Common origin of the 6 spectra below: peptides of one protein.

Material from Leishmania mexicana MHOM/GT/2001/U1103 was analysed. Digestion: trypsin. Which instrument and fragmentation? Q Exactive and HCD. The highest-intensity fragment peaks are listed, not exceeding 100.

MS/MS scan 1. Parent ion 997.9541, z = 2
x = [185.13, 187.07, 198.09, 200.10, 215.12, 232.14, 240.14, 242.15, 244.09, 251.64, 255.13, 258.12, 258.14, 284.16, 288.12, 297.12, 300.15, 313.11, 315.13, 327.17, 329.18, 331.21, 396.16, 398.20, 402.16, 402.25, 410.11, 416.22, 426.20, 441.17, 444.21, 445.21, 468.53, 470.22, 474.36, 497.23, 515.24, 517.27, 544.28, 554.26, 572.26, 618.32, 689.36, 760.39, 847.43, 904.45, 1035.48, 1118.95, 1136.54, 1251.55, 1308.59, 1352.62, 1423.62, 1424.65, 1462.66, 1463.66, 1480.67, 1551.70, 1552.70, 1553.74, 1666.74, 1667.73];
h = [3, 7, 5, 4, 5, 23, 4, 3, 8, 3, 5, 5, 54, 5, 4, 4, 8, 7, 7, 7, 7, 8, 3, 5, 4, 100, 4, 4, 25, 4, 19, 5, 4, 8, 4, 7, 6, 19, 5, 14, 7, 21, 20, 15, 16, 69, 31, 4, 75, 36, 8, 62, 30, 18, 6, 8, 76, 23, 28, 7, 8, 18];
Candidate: SGLADAGATDTMGSAATDAVGR - 99%
Fragment matches: 232.14 [y2] | 331.21 [y3] | 402.25 [y4] | 517.27 [y5] | 618.32 [y6] | 689.36 [y7] | 760.39 [y8] | 847.43 [y9] | 904.45 [y10] | 1035.48 [y11] | 1136.54 [y12] | 1251.55 [y13] | 1352.62 [y14] | 1480.67 [y16] | 1551.70 [y17] | 1666.74 [y18] | 258.14 [b3] | 329.18 [b4] | 444.21 [b5] | 515.24 [b6] | 572.26 [b7] | 215.12 [y2-NH3] | 1462.66 [y16-H2O] | 240.14 [b3-H2O] | 426.20 [b5-H2O] | 497.23 [b6-H2O] | 554.26 [b7-H2O] | 416.22 [a5] | 544.28 [a7] | 185.13 [int(LA)] | 187.07 [int(AD)] | 200.10 [int(AGA)] | 244.09 [int(DAG)] | 288.12 [int(ATD)] | 300.15 [int(LAD)] | 315.13 [int(ADAG)] | 1463.66 [y16-H2O isotope] | 1552.70 [y17 isotope]

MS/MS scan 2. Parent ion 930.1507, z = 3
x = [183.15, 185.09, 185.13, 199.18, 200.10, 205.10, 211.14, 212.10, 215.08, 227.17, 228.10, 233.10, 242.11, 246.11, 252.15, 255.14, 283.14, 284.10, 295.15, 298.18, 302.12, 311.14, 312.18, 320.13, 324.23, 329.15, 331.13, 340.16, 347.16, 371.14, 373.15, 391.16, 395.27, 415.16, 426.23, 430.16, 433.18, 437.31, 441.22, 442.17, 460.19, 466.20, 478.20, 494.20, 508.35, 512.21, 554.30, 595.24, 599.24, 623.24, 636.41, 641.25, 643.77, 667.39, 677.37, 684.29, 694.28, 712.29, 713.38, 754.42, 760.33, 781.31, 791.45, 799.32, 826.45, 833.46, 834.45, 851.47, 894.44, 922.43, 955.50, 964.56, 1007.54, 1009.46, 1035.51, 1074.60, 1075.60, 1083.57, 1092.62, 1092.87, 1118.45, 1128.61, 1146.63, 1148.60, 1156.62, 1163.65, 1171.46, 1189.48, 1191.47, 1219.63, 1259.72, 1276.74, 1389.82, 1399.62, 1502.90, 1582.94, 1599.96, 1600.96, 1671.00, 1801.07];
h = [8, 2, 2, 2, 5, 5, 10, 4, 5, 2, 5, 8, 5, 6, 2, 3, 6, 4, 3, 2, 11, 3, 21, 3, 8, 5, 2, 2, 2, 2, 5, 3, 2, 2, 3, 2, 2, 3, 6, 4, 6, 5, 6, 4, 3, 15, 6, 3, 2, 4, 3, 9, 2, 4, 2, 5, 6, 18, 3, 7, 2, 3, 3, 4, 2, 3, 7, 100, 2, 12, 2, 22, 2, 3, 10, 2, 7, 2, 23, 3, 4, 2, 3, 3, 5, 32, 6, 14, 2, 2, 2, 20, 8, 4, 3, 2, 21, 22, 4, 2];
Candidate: MTSASPGGAGGDEAPLLLAQLPSLLEHR - 99%
Fragment matches: 312.18 [y2] | 441.22 [y3] | 554.30 [y4] | 667.39 [y5] | 754.42 [y6] | 851.47 [y7] | 964.56 [y8] | 1092.62 [y9] | 1163.65 [y10] | 1276.74 [y11] | 1389.82 [y12] | 1502.90 [y13] | 1599.96 [y14] | 1671.00 [y15] | 233.10 [b2] | 320.13 [b3] | 391.16 [b4] | 478.20 [b5] | 760.33 [b9] | 1118.45 [b13] | 1189.48 [b14] | 1399.62 [b16] | 295.15 [y2-NH3] | 833.46 [y7-H2O] | 834.45 [y7-NH3] | 1074.60 [y9-H2O] | 1075.60 [y9-NH3] | 1146.63 [y10-NH3] | 1259.72 [y11-NH3] | 1582.94 [y14-NH3] | 215.08 [b2-H2O] | 302.12 [b3-H2O] | 373.15 [b4-H2O] | 460.19 [b5-H2O] | 1171.46 [b14-H2O] | 205.10 [a2] | 183.15 [int(PL-CO)] | 185.09 [int(SP)] | 185.13 [int(LA)] | 199.18 [int(LL-CO)] | 200.10 [int(AQ)] | 211.14 [int(PL)] | 212.10 [int(PGG)] | 227.17 [int(LL)] | 228.10 [int(SAS-H2O)] | 242.11 [int(SPG)] | 246.11 [int(SAS)] | 283.14 [int(PGGA)] | 298.18 [int(LPS)] | 324.23 [int(PLL)] | 340.16 [int(PGGAG)] | 347.16 [int(TSAS)] | 395.27 [int(APLL)] | 426.23 [int(QLPS)] | 437.31 [int(PLLL)] | 508.35 [int(PLLLA)] | 636.41 [int(PLLLAQ)] | 677.37 [int(PSLLEH)] | 1600.96 [y14 isotope]

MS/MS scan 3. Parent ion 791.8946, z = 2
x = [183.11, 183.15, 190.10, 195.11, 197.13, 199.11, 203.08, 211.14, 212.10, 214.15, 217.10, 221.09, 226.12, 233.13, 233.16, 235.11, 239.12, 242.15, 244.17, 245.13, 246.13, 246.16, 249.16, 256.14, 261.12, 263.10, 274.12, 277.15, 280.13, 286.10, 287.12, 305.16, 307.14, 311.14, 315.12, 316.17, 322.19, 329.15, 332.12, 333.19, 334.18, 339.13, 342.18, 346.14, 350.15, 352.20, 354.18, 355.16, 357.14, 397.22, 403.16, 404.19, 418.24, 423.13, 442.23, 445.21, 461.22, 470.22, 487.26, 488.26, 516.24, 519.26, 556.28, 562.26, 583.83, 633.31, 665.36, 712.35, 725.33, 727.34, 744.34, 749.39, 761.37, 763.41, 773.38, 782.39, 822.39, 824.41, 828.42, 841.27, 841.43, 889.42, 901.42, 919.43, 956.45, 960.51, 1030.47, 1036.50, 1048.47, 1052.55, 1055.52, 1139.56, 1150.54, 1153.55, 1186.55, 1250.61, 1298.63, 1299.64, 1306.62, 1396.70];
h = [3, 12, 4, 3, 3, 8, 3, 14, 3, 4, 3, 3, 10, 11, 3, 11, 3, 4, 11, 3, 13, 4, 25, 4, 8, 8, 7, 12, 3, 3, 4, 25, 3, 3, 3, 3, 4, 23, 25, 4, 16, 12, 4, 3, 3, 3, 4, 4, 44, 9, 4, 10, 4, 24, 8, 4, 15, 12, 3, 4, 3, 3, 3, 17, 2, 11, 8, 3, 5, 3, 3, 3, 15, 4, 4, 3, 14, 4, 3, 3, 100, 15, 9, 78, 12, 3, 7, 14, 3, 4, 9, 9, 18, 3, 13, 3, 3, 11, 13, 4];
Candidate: LYGVNFQQNWSAR - 99%
Fragment matches: 246.16 [y2] | 333.19 [y3] | 519.26 [y4] | 633.31 [y5] | 761.37 [y6] | 889.42 [y7] | 445.21 [y7(2+)] | 1036.50 [y8] | 1150.54 [y9] | 1306.62 [y11] | 277.15 [b2] | 334.18 [b3] | 1250.61 [b10] | 744.34 [y6-NH3] | 316.17 [b3-H2O] | 249.16 [a2]

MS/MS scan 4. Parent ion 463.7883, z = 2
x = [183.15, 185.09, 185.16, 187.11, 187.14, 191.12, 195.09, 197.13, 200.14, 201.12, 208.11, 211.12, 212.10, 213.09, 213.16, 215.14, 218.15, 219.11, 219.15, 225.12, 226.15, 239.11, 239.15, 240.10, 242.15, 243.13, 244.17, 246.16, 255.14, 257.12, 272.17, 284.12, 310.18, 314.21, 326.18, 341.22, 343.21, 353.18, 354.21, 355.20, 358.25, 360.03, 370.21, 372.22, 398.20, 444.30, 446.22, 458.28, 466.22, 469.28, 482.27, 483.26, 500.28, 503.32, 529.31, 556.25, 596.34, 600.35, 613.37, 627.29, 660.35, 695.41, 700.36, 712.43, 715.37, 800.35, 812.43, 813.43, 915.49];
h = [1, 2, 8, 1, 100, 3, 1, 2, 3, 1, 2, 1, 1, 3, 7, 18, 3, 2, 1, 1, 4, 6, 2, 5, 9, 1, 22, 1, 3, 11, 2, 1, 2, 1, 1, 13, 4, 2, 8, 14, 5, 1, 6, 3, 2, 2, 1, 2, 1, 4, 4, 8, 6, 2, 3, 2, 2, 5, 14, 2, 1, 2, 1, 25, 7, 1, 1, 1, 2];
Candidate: TIVLQQPK - 99%
Fragment matches: 244.17 [y2] | 372.22 [y3] | 500.28 [y4] | 613.37 [y5] | 712.43 [y6] | 215.14 [b2] | 314.21 [b3] | 226.15 [y2-H2O] | 354.21 [y3-H2O] | 355.20 [y3-NH3] | 482.27 [y4-H2O] | 483.26 [y4-NH3] | 596.34 [y5-NH3] | 695.41 [y6-NH3] | 197.13 [b2-H2O] | 187.14 [a2] | 185.16 [int(IV-CO)] | 213.16 [int(IV)] | 242.15 [int(LQ)] | 257.12 [int(QQ)] | 341.22 [int(VLQ)] | 370.21 [int(LQQ)] | 469.28 [int(VLQQ)]

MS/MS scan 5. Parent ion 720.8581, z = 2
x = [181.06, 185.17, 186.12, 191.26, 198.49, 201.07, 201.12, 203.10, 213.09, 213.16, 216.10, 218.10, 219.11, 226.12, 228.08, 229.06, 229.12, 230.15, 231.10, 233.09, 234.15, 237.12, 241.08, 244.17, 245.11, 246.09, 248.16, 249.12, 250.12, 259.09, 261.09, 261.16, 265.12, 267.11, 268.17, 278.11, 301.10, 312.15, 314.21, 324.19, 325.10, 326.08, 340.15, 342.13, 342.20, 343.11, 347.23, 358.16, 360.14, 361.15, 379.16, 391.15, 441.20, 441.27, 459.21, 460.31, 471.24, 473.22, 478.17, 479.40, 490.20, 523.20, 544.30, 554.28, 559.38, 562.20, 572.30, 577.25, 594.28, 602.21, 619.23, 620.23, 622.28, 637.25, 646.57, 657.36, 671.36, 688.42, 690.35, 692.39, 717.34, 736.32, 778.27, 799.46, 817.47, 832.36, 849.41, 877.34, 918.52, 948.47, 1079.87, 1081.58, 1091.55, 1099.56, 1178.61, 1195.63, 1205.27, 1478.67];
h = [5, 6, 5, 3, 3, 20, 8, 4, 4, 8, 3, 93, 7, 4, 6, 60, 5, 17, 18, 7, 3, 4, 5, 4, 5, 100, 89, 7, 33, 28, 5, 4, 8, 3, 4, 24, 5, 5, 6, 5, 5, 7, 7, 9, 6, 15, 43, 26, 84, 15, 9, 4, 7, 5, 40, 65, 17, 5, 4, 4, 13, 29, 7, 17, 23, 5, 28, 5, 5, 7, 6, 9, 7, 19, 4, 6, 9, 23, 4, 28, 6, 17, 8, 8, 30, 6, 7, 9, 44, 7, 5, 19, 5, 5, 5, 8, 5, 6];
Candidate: NMNYTEEVLVTK - 99%
Fragment matches: 248.16 [y2] | 347.23 [y3] | 460.31 [y4] | 559.38 [y5] | 688.42 [y6] | 817.47 [y7] | 918.52 [y8] | 1081.58 [y9] | 1195.63 [y10] | 246.09 [b2] | 360.14 [b3] | 523.20 [b4] | 230.15 [y2-H2O] | 799.46 [y7-H2O] | 228.08 [b2-H2O] | 229.06 [b2-NH3] | 342.13 [b3-H2O] | 343.11 [b3-NH3] | 218.10 [a2] | 185.17 [int(VL-CO)] | 201.12 [int(VT)] | 203.10 [int(TE-CO)] | 213.09 [int(TE-H2O)] | 213.16 [int(VL)] | 229.12 [int(EV)] | 231.10 [int(TE)] | 237.12 [int(YT-CO)] | 241.08 [int(EE-H2O)] | 250.12 [int(NY-CO)] | 259.09 [int(EE)] | 265.12 [int(YT)] | 278.11 [int(NY)] | 324.19 [int(EVL-H2O)] | 340.15 [int(EEV-H2O)] | 342.20 [int(EVL)] | 358.16 [int(EEV)] | 379.16 [int(NYT)] | 441.27 [int(EVLV)] | 459.21 [int(TEEV)] | 471.24 [int(EEVL)]

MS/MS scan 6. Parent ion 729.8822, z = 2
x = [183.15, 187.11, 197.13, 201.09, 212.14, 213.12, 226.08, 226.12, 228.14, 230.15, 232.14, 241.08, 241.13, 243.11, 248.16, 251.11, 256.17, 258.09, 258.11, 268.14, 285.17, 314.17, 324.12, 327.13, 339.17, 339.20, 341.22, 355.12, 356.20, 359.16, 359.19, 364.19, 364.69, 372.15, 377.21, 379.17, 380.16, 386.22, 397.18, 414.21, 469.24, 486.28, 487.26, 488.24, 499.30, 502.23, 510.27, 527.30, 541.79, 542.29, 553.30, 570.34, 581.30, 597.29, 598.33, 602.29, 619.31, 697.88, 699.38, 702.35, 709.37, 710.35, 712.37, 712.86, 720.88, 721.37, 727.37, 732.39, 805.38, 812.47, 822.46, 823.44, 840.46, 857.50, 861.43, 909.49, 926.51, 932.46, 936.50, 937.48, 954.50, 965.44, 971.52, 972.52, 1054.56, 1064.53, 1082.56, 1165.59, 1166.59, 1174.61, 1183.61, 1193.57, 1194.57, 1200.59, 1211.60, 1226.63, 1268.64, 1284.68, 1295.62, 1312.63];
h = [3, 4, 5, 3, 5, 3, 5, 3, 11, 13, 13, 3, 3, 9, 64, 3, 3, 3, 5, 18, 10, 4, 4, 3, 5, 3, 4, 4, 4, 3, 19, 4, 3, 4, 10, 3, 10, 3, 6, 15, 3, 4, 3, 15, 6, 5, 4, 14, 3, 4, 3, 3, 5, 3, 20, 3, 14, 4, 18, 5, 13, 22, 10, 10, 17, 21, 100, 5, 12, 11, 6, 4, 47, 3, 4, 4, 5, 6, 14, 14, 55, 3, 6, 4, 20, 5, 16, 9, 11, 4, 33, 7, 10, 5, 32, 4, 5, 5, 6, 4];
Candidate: QREIAELNQETK - 99%
Fragment matches: 248.16 [y2] | 377.21 [y3] | 619.31 [y5] | 732.39 [y6] | 861.43 [y7] | 932.46 [y8] | 1174.61 [y10] | 285.17 [b2] | 414.21 [b3] | 527.30 [b4] | 598.33 [b5] | 727.37 [b6] | 364.19 [b6(2+)] | 840.46 [b7] | 954.50 [b8] | 1082.56 [b9] | 541.79 [b9(2+)] | 1211.60 [b10] | 1312.63 [b11] | 230.15 [y2-H2O] | 359.19 [y3-H2O] | 487.26 [y4-H2O] | 488.24 [y4-NH3] | 602.29 [y5-NH3] | 268.14 [b2-NH3] | 397.18 [b3-NH3] | 510.27 [b4-NH3] | 581.30 [b5-NH3] | 709.37 [b6-H2O] | 710.35 [b6-NH3] | 822.46 [b7-H2O] | 823.44 [b7-NH3] | 936.50 [b8-H2O] | 937.48 [b8-NH3] | 469.24 [b8-NH3(2+)] | 1064.53 [b9-H2O] | 1193.57 [b10-H2O] | 1194.57 [b10-NH3] | 1295.62 [b11-NH3] | 386.22 [a3] | 499.30 [a4] | 570.34 [a5] | 699.38 [a6] | 812.47 [a7] | 926.51 [a8] | 1183.61 [a10] | 720.88 [precursor-H2O(2+)] | 721.37 [precursor-NH3(2+)] | 201.09 [int(AE)] | 228.14 [int(LN)] | 243.11 [int(NQ)] | 258.11 [int(QE)] | 314.17 [int(EIA)] | 356.20 [int(LNQ)] | 359.16 [int(QET)] | 372.15 [int(NQE)]

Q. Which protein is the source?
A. Uncharacterized protein (LMXM_27_2170, E9AZC3).